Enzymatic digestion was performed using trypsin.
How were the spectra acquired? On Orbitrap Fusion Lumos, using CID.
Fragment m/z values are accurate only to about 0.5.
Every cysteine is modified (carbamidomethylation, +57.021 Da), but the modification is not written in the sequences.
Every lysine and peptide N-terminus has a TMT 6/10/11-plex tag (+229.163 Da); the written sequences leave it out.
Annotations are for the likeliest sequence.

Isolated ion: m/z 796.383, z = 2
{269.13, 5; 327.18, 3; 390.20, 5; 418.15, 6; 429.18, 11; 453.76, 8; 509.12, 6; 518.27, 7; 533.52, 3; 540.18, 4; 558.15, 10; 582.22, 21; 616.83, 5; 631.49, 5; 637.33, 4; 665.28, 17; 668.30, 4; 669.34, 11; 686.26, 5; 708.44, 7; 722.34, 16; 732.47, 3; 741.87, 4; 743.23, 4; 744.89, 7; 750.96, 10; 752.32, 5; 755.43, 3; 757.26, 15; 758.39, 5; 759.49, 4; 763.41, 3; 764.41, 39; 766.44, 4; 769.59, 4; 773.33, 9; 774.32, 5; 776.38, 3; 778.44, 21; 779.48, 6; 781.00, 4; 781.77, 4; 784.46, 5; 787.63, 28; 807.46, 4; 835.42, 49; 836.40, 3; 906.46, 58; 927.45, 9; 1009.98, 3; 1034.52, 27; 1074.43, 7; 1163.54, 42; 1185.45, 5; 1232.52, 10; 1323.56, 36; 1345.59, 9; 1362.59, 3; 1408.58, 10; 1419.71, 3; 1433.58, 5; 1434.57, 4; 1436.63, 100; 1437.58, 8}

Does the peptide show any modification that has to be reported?
No, none to report.

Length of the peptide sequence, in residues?
The peptide has 11 residues.

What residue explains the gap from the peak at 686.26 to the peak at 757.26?
The match is alanine (A): gap 71.00, residue mass 71.04.

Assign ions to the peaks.
269.13  y2
429.18  y3
558.15  y4
686.26  y5
757.26  y6
927.45  y8
1074.43  y9
390.20  b1
518.27  b2
665.28  b3
722.34  b4
835.42  b5
906.46  b6
1034.52  b7
1163.54  b8
1323.56  b9
1436.63  b10
540.18  y4-H2O
668.30  y5-H2O
669.34  y5-NH3
1185.45  y10-NH3
1419.71  b10-NH3
637.33  a3
807.46  a5
787.63  prec-H2O(2+)
758.39  y6 13C
836.40  b5 13C
1437.58  b10 13C

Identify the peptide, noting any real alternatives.
CQFGLAQECLH
Assignment confidence: almost certain

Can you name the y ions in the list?
y2, y3, y4, y5, y6, y8 and y9.

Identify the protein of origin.
Coatomer subunit beta' (COPB2, P35606), residues 681 to 691.

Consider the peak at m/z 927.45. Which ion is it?
The identity of the m/z 927.45 peak is y8: the last 8 residues (GLAQECLH), charge 1+.